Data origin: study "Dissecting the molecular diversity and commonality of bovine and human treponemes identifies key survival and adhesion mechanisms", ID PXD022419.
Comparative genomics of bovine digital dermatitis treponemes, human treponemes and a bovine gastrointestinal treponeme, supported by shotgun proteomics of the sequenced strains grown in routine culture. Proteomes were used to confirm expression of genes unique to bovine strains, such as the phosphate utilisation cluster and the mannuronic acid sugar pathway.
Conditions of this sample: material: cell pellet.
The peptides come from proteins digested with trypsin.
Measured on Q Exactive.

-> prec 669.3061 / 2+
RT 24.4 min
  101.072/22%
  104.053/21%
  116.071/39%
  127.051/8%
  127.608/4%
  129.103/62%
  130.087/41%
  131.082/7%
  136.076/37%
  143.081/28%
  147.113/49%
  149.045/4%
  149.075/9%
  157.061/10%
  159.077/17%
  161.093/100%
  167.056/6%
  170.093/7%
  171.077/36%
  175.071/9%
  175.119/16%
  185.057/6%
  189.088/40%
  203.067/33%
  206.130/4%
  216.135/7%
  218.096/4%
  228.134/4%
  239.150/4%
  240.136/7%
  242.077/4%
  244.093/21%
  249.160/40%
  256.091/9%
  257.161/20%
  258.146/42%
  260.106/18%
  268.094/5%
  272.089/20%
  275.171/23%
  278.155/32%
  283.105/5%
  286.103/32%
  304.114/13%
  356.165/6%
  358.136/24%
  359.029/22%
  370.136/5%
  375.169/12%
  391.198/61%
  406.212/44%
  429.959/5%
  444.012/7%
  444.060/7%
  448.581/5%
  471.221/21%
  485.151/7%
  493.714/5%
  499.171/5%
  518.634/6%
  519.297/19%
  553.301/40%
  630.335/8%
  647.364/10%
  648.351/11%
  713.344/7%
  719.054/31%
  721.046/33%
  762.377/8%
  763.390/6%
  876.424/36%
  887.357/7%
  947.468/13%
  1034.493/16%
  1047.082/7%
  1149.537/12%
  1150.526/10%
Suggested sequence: TSDSANDQLMQK [near certain]
PTMs: none | Elemental formula: C52H88N16O23S | Monoisotopic mass: 1336.5929 Da | Precursor error: +3.6 ppm | Bonds covered: 10 of 11 | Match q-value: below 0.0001 | Order not shown by the fragments: T1-S2
Assigned peaks: {"147.113": "y(1)+ +K", "275.171": "y(2)+ +Q", "406.212": "y(3)+ +M", "519.297": "y(4)+ +L", "647.364": "y(5)+ +Q", "762.377": "y(6)+ +D", "876.424": "y(7)+ +N", "947.468": "y(8)+ +A", "1034.493": "y(9)+ +S", "189.088": "b(2)+ +TS", "304.114": "b(3)+ +D", "129.103": "y(1)-H2O+", "130.087": "y(1)-NH3+", "257.161": "y(2)-H2O+", "258.146": "y(2)-NH3+", "630.335": "y(5)-NH3+", "171.077": "b(2)-H2O+", "286.103": "b(3)-H2O+", "161.093": "a(2)+", "358.136": "internal NDQ", "471.221": "internal NDQL", "101.072": "imm. Q", "104.053": "imm. M"}